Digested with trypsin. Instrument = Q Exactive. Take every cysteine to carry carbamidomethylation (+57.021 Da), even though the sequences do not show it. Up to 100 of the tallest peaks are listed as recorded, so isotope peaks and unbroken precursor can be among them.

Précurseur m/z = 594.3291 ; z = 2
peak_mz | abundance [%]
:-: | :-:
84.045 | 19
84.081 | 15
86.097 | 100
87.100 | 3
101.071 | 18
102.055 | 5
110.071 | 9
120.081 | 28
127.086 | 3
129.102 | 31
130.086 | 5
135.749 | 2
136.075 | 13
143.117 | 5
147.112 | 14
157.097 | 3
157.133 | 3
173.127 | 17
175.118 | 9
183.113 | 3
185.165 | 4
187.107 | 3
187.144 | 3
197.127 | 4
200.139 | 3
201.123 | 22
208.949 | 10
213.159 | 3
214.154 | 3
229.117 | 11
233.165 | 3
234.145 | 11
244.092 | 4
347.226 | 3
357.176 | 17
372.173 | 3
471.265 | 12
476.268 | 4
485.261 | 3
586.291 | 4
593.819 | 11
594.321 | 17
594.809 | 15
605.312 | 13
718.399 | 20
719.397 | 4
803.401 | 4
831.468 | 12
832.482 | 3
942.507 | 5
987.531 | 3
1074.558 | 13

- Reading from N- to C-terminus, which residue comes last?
  Lysine, written K.

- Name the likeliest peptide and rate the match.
  IDQLLEELSK - confident, 99%

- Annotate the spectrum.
  84.05 -> immonium E-H2O, 84.08 -> immonium K-NH3, 86.10 -> immonium L/I, 87.10 -> immonium L/I M+1, 101.07 -> immonium Q, 102.06 -> immonium E, 129.10 -> y1-H2O, 130.09 -> y1-NH3, 147.11 -> y1, 201.12 -> a2, 229.12 -> b2, 234.15 -> y2, 244.09 -> int. DQ, 347.23 -> y3, 357.18 -> b3, 372.17 -> int. LEE, 471.27 -> y8-H2O 2+, 476.27 -> y4, 485.26 -> int. LLEE, 605.31 -> y5, 718.40 -> y6, 719.40 -> y6 M+1, 831.47 -> y7, 942.51 -> y8-NH3, 1074.56 -> y9

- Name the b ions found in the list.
  b2 and b3.

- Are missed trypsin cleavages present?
  No missed cleavages.